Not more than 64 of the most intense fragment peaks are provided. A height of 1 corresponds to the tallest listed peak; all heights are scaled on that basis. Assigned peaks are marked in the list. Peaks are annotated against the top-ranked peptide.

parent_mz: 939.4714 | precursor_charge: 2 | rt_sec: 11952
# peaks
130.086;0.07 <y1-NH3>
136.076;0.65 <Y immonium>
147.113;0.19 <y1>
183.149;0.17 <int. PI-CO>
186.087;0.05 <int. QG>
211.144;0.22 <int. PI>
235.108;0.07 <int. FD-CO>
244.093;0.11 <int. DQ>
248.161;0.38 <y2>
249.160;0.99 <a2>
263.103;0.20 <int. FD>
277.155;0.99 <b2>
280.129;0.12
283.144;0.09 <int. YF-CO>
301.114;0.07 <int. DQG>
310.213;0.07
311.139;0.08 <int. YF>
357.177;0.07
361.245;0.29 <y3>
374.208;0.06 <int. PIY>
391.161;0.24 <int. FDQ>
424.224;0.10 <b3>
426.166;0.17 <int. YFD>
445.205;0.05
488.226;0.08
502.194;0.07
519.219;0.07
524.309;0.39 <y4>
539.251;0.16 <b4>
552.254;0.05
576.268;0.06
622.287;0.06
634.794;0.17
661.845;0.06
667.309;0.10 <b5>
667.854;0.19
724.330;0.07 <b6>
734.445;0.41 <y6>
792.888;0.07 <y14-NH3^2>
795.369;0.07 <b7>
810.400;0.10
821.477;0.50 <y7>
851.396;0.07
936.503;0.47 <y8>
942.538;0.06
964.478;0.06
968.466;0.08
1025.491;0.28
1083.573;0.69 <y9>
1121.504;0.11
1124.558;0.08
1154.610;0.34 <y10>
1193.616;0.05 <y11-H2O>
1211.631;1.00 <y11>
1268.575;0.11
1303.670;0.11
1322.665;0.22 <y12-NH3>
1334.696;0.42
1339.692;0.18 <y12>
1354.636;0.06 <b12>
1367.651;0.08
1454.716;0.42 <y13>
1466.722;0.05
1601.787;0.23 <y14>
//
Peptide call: LYFDQGAFDSPIYLTK 99%
Molecular formula: C90H128N18O26
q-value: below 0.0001
Neutral mass: 1876.928 Da
Residues the ladder does not order: L1-Y2, P11-I12

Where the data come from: This one is from Drosophila melanogaster. The sample: strain: S2R+; material: cells; genotype: control knockdown (lacZ dsRNA). The protease here was trypsin. For these measurements the instrument was Q Exactive Plus and fragmentation was done by HCD.